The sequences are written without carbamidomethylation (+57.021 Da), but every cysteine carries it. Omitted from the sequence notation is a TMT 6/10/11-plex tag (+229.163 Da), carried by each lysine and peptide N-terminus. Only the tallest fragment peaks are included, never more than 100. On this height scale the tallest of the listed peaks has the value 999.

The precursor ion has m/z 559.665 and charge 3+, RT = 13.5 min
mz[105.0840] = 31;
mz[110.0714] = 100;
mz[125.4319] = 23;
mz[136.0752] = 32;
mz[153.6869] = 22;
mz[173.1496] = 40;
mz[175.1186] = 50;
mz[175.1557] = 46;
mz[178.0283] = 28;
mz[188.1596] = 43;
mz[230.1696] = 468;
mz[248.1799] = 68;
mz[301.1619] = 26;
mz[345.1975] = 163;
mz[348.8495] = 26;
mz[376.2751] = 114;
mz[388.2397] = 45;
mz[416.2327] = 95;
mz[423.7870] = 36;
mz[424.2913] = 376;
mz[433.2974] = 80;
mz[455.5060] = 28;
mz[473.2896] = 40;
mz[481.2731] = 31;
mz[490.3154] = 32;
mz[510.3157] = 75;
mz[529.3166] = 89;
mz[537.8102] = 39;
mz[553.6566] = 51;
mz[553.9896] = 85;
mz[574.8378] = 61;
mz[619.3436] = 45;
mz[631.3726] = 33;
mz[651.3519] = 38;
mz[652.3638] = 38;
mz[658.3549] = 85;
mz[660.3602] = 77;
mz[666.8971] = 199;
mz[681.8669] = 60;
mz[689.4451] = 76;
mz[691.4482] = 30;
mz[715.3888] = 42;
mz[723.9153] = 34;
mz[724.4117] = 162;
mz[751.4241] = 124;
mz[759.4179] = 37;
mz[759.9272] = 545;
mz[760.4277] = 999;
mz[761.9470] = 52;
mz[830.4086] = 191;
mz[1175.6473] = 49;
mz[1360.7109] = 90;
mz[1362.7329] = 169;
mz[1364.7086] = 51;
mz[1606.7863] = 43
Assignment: DALEGDKNK 99%
From protein: Structural maintenance of chromosomes protein (SMC4, Q8AWB9); Precursor neutral mass: 1675.973 Da
Explained peaks:
m/z 230.1696: intact tag
m/z 345.1975: b(1)
m/z 376.2751: y(1)
m/z 388.2397: a(2)
m/z 416.2327: b(2)
m/z 424.2913: y(3)^2
m/z 473.2896: y(2)-NH3
m/z 490.3154: y(2)
m/z 510.3157: y(5)^2
m/z 529.3166: b(3)
m/z 553.6566: precursor-H2O^3
m/z 553.9896: precursor-NH3^3
m/z 574.8378: y(6)^2
m/z 631.3726: y(7)^2
m/z 651.3519: b(8)^2
m/z 658.3549: b(4)
m/z 666.8971: y(8)^2
m/z 715.3888: b(5)
m/z 830.4086: b(6)

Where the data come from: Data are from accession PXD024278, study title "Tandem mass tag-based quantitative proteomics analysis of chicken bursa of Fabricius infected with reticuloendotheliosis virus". Species: Gallus gallus. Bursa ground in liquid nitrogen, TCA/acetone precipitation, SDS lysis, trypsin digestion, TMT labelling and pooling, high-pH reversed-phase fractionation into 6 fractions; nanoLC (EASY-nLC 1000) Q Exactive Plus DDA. Sample details: strain: specific-pathogen-free chicken; material: bursa of Fabricius; fraction: 5. Enzyme: trypsin. MS2 spectra: HCD, acquired on Q Exactive Plus.